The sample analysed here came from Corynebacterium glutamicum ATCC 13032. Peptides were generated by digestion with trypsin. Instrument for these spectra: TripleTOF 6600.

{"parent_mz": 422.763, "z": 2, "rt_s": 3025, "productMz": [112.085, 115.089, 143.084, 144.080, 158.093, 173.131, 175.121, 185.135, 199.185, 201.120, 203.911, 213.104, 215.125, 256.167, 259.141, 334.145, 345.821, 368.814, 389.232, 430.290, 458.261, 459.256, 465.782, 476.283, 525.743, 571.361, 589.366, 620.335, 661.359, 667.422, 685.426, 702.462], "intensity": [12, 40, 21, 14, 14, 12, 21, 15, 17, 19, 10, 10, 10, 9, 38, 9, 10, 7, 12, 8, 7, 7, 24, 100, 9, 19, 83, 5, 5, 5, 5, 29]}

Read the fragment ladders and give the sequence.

Neutral precursor mass: 843.511 Da, from m/z 422.763 at charge 2+.

With water plus a proton (19.018) as the starting point, the y ladder from the C-terminus reads:
y1 175.121: +156.103 = R
y 476.283: +301.162 = a gap of unknown composition
y 589.366: +113.083 = L/I
y 702.462: +113.096 = L/I
Delta mass, final y ion to intact peptide (MH+): 142.06 = a mass that would fit A + A

Starting from a proton (1.007), the b series reads from the N-terminus:
b2 143.084: +142.077 = a mass that would fit A + A
b3 256.167: +113.083 = L/I

So far the sequence reads (142.077 Da)LL(301.162 Da)R, with masses in place of the unread parts. L = Leu or Ile.

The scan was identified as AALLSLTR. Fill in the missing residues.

142.077 = AA (calculated 142.074)
301.162 = SLT (calculated 301.164)
Whole peptide: calculated 843.518 Da, measured 843.511.

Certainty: 95%
Fragment annotation:
- y4, 476.283
- y5, 589.366
- a2, 115.089
- y2-NH3, 259.141
- y6, 702.462
- b2, 143.084
- y1, 175.121
- y5-H2O, 571.361
- y1-NH3, 158.093
- b3, 256.167
- y4-NH3, 459.256
- y6-NH3, 685.426